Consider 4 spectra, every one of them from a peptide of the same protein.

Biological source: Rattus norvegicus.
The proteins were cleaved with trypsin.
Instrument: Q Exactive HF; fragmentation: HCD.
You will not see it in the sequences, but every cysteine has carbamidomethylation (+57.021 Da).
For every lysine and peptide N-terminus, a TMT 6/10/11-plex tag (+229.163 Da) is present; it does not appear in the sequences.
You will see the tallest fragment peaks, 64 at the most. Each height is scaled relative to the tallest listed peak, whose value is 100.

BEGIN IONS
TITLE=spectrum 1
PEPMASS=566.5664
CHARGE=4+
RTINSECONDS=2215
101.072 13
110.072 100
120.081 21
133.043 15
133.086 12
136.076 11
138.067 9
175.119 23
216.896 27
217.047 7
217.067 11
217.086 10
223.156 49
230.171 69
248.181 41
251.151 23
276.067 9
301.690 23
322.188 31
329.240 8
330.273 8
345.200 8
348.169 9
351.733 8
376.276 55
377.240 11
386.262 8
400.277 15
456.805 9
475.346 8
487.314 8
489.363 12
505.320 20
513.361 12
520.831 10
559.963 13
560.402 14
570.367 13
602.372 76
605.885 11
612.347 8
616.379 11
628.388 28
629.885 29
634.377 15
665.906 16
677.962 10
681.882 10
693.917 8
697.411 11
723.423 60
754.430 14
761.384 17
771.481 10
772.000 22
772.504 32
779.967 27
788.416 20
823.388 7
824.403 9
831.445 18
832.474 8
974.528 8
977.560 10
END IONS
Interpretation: VALDCIKQCDPEK
Posterior probability: 99%
Peak labels: 376.276 y1 | 505.320 y2 | 602.372 y3 | 301.690 y3²⁺ | 681.882 y7²⁺ | 329.240 b1 | 400.277 b2 | 513.361 b3 | 628.388 b4 | 788.416 b5 | 629.885 b7²⁺ | 693.917 b8²⁺ | 831.445 b10²⁺ | 487.314 y2-H2O | 761.384 internal KQCD | 101.072 Imm-Q | 133.043 Imm-C(cam) | 230.171 cleaved tag

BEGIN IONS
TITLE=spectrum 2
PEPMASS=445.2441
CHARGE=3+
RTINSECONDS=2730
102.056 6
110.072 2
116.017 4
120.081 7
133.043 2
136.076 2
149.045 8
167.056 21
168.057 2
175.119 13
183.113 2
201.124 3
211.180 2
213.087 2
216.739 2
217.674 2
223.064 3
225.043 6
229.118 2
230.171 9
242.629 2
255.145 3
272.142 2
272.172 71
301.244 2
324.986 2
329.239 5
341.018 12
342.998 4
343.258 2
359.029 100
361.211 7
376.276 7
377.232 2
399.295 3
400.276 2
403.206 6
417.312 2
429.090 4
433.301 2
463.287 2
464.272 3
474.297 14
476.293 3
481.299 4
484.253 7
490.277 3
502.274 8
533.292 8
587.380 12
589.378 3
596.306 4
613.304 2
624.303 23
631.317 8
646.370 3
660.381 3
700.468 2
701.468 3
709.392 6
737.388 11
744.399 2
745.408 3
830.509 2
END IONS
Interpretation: FSCLLPDPR
Posterior probability: 99%
Peak labels: 175.119 y1 | 272.172 y2 | 484.253 y4 | 242.629 y4²⁺ | 464.272 b2 | 624.303 b3 | 737.388 b4 | 255.145 y2-NH3 | 596.306 a3 | 709.392 a4 | 120.081 Imm-F | 133.043 Imm-C(cam) | 230.171 cleaved tag

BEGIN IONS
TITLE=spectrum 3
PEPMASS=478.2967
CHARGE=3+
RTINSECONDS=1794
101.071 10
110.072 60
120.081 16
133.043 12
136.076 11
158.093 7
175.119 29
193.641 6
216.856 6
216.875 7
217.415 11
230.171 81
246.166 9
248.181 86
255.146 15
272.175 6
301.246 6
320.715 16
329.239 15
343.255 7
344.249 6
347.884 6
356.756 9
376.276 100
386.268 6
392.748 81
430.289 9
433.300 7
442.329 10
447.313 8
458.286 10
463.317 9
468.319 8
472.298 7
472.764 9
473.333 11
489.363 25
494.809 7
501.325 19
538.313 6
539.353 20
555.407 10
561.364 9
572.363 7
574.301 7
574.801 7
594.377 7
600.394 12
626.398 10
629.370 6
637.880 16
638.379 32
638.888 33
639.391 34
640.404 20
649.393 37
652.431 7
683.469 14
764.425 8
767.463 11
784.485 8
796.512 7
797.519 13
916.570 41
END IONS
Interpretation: RVALDCIK
Posterior probability: 95%
Peak labels: 376.276 y1 | 489.363 y2 | 649.393 y3 | 764.425 y4 | 386.268 b1 | 193.641 b1²⁺ | 784.485 b5 | 392.748 b5²⁺ | 472.764 b6²⁺ | 468.319 b2-NH3 | 539.353 b3-NH3 | 652.431 b4-NH3 | 767.463 b5-NH3 | 472.298 precursor-H2O³⁺ | 133.043 Imm-C(cam) | 230.171 cleaved tag

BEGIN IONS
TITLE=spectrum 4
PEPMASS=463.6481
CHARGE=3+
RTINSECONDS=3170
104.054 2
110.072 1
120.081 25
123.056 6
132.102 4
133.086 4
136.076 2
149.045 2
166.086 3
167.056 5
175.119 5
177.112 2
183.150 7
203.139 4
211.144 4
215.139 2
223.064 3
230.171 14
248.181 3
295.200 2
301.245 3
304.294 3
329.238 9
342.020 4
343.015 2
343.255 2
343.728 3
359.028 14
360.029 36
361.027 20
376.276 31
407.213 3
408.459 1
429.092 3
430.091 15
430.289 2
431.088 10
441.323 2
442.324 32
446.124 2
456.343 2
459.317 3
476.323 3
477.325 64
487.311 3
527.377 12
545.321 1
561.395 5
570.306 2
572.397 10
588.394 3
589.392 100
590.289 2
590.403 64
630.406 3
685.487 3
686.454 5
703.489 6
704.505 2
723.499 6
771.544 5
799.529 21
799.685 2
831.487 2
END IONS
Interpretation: VLFPLLTK
Posterior probability: 99%
Peak labels: 376.276 y1 | 477.325 y2 | 590.403 y3 | 703.489 y4 | 329.238 b1 | 442.324 b2 | 589.392 b3 | 799.529 b5 | 459.317 y2-H2O | 572.397 y3-H2O | 685.487 y4-H2O | 301.245 a1 | 561.395 a3 | 183.150 internal PL-CO | 211.144 internal PL | 215.139 internal LT | 120.081 Imm-F | 230.171 cleaved tag

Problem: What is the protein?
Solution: Golgi brefeldin A resistant guanine nucleotide exchange factor 1 (Gbf1, F1M8X9).